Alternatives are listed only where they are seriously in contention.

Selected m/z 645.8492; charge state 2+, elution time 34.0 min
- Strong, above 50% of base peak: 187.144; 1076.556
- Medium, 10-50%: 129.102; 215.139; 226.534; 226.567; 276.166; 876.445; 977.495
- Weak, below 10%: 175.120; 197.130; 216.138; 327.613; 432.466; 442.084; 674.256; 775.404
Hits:
1. TIVTTEQEITR [secure]
Elemental formula: C54H95N15O21
Calculated monoisotopic mass: 1289.6827 Da
Explained intensity: 74%
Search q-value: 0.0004
Protein match: Structural maintenance of chromosomes protein (FOMPIDRAFT_1037945, S8DX93)
Residues: 695-705
Stretches of unproven order: T1-I2, E6-I9
Fragment assignments: y1+ at 175.120, y2+ at 276.166, y6+ at 775.404, y7+ at 876.445, y8+ at 977.495, y9+ at 1076.556, b2+ at 215.139, b2-H2O+ at 197.130, a2+ at 187.144

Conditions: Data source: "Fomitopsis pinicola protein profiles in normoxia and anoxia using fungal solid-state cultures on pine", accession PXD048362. This sample is of Fomitopsis pinicola origin. The protease here was trypsin. The data come from Orbitrap Exploris 480.